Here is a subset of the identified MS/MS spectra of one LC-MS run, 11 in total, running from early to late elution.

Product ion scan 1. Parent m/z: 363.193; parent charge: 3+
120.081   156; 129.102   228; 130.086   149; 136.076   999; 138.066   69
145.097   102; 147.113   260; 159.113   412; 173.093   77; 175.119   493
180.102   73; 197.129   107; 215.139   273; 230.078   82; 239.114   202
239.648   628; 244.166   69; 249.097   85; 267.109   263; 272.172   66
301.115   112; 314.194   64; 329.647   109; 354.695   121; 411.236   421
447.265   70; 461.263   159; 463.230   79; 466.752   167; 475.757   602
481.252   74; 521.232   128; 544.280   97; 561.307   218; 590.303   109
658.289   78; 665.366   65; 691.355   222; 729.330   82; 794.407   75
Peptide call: HELTEFRR
ID confidence: 0.99
Annotated peaks: 120.08 (immonium F), 175.12 (y1), 197.13 (int(LT-H2O)), 215.14 (int(LT)), 239.11 (a2), 239.65 (y3++), 249.10 (b2-H2O), 267.11 (b2), 314.19 (y2-NH3), 354.70 (y5++), 411.24 (y6++), 461.26 (y3-NH3), 463.23 (b4-H2O), 466.75 (y7-H2O++), 475.76 (y7++), 590.30 (y4-NH3), 691.36 (y5-NH3)

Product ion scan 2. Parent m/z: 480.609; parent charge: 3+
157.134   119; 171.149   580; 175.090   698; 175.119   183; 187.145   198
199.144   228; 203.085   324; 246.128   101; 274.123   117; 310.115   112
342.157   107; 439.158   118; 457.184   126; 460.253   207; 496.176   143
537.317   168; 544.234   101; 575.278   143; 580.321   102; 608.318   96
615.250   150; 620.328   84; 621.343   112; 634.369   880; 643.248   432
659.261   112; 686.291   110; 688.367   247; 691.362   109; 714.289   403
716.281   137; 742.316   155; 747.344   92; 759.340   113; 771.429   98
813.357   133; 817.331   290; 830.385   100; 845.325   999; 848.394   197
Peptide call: VVLGSAAAHPPPPAR
ID confidence: 0.90
Annotated peaks: 171.15 (a2), 175.12 (y1), 199.14 (b2), 537.32 (y5), 621.34 (y13++), 634.37 (y6), 771.43 (y7)

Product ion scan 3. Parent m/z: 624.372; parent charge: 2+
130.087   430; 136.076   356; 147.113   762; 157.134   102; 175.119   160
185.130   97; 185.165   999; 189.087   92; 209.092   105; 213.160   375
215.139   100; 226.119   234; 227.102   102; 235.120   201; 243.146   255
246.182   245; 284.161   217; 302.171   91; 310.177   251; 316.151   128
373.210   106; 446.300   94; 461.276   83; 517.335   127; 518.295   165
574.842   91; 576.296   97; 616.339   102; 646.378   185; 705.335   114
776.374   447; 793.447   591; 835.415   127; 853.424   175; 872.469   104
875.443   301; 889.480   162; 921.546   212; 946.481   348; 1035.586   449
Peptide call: VINKFEASLVK
ID confidence: 0.99
Annotated peaks: 130.09 (y1-NH3), 147.11 (y1), 185.17 (a2), 213.16 (b2), 243.15 (int(NK)), 246.18 (y2), 310.18 (b3-NH3), 446.30 (y4), 461.28 (y8++), 517.34 (y5), 518.30 (y9++), 574.84 (y10++), 646.38 (y6), 793.45 (y7), 889.48 (b8), 921.55 (y8), 1035.59 (y9)

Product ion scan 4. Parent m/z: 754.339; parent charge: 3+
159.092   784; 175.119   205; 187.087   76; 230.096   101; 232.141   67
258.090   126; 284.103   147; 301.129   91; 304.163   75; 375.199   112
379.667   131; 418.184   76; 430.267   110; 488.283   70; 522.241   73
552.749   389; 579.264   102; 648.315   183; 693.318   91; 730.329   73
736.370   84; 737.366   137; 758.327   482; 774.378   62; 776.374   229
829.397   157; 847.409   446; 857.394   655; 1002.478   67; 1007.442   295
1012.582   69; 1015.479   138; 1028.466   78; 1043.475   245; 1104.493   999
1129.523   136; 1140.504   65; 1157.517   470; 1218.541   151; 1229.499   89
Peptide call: C[+57.0215]TRPNEVWNPC[+57.0215]AQC[+57.0215]LAER
ID confidence: 0.99
Annotated peaks: 159.09 (immonium W), 175.12 (y1), 230.10 (int(PC[+57.0215]-CO)), 258.09 (int(PC[+57.0215])), 301.13 (int(WN)), 304.16 (y2), 375.20 (y3), 379.67 (b6++), 418.18 (b3), 488.28 (y4), 522.24 (b8++), 552.75 (y9++), 579.26 (b9++), 648.32 (y5), 730.33 (a6), 758.33 (b6), 776.37 (y6), 829.40 (y7-H2O), 847.41 (y7), 857.39 (b7), 1007.44 (y8), 1015.48 (a8), 1043.48 (b8), 1104.49 (y9), 1129.52 (a9), 1157.52 (b9), 1218.54 (y10)

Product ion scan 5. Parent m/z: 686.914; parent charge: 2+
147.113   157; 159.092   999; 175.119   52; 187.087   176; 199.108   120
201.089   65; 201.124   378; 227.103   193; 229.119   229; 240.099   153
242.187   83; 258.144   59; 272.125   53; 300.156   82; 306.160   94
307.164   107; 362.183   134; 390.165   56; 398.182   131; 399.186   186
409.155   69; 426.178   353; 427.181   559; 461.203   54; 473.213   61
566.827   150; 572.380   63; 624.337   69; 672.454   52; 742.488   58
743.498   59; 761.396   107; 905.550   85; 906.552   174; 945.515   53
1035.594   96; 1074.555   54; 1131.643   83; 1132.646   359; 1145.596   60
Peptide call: LKPEYAVAAGLLK
ID confidence: 0.90
Annotated peaks: 147.11 (y1), 242.19 (b2), 572.38 (y6), 742.49 (y8), 905.55 (y9), 1131.64 (y11)
Another precursor seems to contribute: DLAEAIHSYVQK, 2+, precursor 687.36. Ions: 229.12 (b2), 300.16 (b3), 624.34 (y5), 761.40 (y6), 945.52 (y8), 1074.56 (y9), 1145.60 (y10)

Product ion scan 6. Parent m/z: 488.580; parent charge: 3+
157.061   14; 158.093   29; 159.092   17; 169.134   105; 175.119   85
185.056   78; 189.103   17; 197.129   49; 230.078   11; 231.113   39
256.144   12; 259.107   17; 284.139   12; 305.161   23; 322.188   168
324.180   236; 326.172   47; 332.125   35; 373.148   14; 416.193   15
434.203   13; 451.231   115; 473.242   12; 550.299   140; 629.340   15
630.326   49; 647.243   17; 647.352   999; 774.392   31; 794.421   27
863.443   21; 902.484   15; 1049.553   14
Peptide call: MPWFKGWQVER
ID confidence: 0.90
Annotated peaks: 158.09 (y1-NH3), 159.09 (immonium W), 175.12 (y1), 774.39 (y6), 902.48 (y7), 1049.55 (y8)

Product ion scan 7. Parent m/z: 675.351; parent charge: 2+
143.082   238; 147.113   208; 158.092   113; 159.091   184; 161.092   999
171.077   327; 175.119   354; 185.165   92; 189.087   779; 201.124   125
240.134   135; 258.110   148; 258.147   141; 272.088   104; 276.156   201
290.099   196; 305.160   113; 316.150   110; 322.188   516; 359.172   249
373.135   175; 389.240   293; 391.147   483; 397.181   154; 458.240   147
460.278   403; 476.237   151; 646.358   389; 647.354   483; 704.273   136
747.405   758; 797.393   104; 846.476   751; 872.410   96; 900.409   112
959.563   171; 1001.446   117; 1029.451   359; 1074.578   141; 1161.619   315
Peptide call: TSSDIVTWALEK
ID confidence: 0.99
Annotated peaks: 147.11 (y1), 159.09 (immonium W), 161.09 (a2), 171.08 (b2-H2O), 189.09 (b2), 201.12 (int(VT)), 258.11 (b3-H2O), 258.15 (y2-H2O), 272.09 (int(SSD-H2O)), 276.16 (y2), 290.10 (int(SSD)), 316.15 (int(SDI)), 359.17 (int(TWA)), 373.14 (b4-H2O), 389.24 (y3), 391.15 (b4), 458.24 (int(VTWA)), 460.28 (y4), 646.36 (y5), 747.41 (y6), 846.48 (y7), 872.41 (b8-H2O), 959.56 (y8), 1074.58 (y9), 1161.62 (y10)

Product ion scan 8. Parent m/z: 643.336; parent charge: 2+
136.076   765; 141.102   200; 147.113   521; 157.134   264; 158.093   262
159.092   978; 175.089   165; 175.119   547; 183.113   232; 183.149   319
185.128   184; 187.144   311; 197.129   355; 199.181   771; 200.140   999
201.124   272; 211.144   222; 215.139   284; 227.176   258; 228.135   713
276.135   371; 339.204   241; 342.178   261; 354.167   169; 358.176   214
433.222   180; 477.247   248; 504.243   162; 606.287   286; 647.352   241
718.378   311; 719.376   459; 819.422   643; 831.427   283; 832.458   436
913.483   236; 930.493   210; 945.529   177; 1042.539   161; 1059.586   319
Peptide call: [-17.0265]-QIEITTLEAER
ID confidence: 0.99
Annotated peaks: 158.09 (y1-NH3), 175.12 (y1), 197.13 (a2), 354.17 (b3), 358.18 (y3-NH3), 504.24 (y4), 718.38 (y6), 819.42 (y7)

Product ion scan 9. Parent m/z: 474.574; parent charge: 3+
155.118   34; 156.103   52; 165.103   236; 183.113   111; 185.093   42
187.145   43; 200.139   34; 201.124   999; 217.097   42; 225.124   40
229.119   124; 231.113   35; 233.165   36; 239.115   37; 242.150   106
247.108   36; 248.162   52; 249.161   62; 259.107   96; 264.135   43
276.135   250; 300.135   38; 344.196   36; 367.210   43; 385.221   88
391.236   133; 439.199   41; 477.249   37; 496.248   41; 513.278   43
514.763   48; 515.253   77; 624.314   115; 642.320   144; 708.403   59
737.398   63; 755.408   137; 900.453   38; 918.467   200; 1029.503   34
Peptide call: DLFQYLEQHTK
ID confidence: 0.99
Annotated peaks: 201.12 (a2), 229.12 (b2), 239.12 (int(HT)), 248.16 (y2), 276.14 (int(FQ)), 367.21 (y3-H2O), 385.22 (y3), 439.20 (int(FQY)), 496.25 (y4-NH3), 513.28 (y4), 514.76 (y8-H2O++), 515.25 (y8-NH3++), 624.31 (y5-H2O), 642.32 (y5), 737.40 (y6-H2O), 755.41 (y6), 900.45 (y7-H2O), 918.47 (y7), 1029.50 (y8-NH3)

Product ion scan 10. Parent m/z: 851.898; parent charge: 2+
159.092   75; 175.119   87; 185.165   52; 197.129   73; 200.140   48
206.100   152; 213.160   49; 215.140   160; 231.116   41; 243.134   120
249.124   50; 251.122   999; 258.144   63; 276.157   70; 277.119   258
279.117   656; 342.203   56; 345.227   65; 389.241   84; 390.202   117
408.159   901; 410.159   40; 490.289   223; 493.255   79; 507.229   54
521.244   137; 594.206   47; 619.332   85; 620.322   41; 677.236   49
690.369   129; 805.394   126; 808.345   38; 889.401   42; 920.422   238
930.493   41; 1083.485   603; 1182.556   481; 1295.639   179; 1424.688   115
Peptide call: MFEIVYDDAETLEK
ID confidence: 0.99
Annotated peaks: 185.17 (int(IV-CO)), 197.13 (int(TL-H2O)), 213.16 (int(IV)), 215.14 (int(TL)), 243.13 (int(EI)), 249.12 (int(FE-CO)), 251.12 (a2), 258.14 (y2-H2O), 276.16 (y2), 277.12 (int(FE)), 279.12 (b2), 342.20 (int(EIV)), 389.24 (y3), 390.20 (int(FEI)), 408.16 (b3), 490.29 (y4), 521.24 (b4), 619.33 (y5), 690.37 (y6), 805.39 (y7), 920.42 (y8), 1083.49 (y9), 1182.56 (y10), 1295.64 (y11), 1424.69 (y12)

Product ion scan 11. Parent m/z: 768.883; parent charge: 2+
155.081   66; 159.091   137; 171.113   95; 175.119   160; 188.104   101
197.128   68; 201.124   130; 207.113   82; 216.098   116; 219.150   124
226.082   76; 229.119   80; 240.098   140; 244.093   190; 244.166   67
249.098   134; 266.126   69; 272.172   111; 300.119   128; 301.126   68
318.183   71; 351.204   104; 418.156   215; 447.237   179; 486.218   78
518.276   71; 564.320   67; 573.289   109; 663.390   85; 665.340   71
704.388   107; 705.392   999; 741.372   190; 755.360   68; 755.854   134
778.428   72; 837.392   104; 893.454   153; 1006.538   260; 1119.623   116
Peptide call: SSNEIIDIFAHYK
ID confidence: 0.90
Annotated peaks: 418.16 (b4), 447.24 (y3), 518.28 (y4), 665.34 (y5), 778.43 (y6), 893.45 (y7), 1006.54 (y8), 1119.62 (y9)

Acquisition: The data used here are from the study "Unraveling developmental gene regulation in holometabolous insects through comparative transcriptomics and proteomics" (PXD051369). Source species: Bombyx mori. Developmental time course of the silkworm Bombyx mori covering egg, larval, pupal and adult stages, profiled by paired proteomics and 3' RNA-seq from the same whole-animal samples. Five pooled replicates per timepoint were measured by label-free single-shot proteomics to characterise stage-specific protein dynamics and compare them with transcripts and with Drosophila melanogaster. Conditions of this sample: material: whole animal; time: egg, freshly laid (white); stage: egg. The digesting enzyme was trypsin. Precursors were fragmented using HCD; instrument: Orbitrap Exploris 480.